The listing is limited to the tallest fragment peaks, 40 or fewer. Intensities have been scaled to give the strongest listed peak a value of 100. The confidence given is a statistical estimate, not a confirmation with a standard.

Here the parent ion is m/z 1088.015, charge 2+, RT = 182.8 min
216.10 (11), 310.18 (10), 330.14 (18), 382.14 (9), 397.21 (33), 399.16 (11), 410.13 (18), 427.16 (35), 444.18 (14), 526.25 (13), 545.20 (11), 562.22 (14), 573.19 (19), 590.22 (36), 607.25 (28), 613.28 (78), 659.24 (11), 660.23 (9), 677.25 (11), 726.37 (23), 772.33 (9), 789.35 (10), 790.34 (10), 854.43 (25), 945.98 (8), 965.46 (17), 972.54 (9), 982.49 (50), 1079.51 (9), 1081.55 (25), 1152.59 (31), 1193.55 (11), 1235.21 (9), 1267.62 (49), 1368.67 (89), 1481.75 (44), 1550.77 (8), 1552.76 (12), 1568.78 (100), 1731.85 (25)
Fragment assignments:
* 310.18 = y2
* 397.21 = y3
* 526.25 = y4
* 613.28 = y5
* 726.37 = y6
* 854.43 = y7
* 982.49 = y8
* 1081.55 = y9
* 1152.59 = y10
* 1267.62 = y11
* 1368.67 = y12
* 1481.75 = y13
* 1568.78 = y14
* 1731.85 = y15
* 216.10 = b3
* 330.14 = b4
* 444.18 = b5
* 607.25 = b6
* 1193.55 = b12
* 965.46 = y8-NH3
* 1550.77 = y14-H2O
* 427.16 = b5-NH3
* 590.22 = b6-NH3
* 677.25 = b7-NH3
* 789.35 = b8-H2O
* 790.34 = b8-NH3
* 1079.51 = prec-NH3++
Call: SGANNYSLTDAVQQISESYK, 0.99
Modified residues: none
Formula: C92H143N25O36
Monoisotopic mass: 2174.0128 Da
Share of listed intensity explained: 85%
Bond coverage: 16 of 19

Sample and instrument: Organism: Drosophila melanogaster. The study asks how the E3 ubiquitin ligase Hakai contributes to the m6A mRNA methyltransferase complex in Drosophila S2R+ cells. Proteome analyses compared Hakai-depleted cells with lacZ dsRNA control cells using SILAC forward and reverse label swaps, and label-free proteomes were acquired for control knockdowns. Recorded for this sample: strain: S2R+; material: cells; genotype: control knockdown (lacZ dsRNA). Protein cleavage by trypsin. The instrument in this experiment was Q Exactive Plus; ions were fragmented by HCD.